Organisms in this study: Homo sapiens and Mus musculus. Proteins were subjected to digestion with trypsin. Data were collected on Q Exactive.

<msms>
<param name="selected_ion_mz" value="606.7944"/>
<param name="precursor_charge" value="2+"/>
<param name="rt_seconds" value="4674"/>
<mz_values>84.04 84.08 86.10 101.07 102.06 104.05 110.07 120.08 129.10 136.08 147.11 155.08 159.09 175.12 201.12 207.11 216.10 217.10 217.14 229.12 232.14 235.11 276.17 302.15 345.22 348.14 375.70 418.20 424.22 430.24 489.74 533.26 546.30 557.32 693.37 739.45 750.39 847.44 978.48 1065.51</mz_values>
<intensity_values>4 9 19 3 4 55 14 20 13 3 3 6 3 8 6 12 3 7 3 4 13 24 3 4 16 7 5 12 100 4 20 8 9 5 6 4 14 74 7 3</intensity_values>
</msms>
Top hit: FSMPGFKGEGR 99%
Modified residues: none
Elemental formula: C54H81N15O15S
Calculated mass: 1211.5757 Da
Share of listed intensity explained: 82%
Bond coverage: 9 of 10
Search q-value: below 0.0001
Species: Homo sapiens
Observed mass: 1211.574 Da
Peak annotations:
424.22,y8²⁺
847.44,y8
104.05,imm M
235.11,b2
489.74,y9²⁺
120.08,imm F
750.39,y7
232.14,y2
418.20,y4
207.11,a2
546.30,y5
84.08,imm K-NH3
175.12,y1
533.26,y10²⁺
217.10,b2-H2O
348.14,b3-H2O
978.48,y9
155.08,internal PG
693.37,y6
375.70,y7²⁺
84.04,imm E-H2O
302.15,internal PGF
430.24,internal PGFK
102.06,imm E
1065.51,y10
276.17,internal FK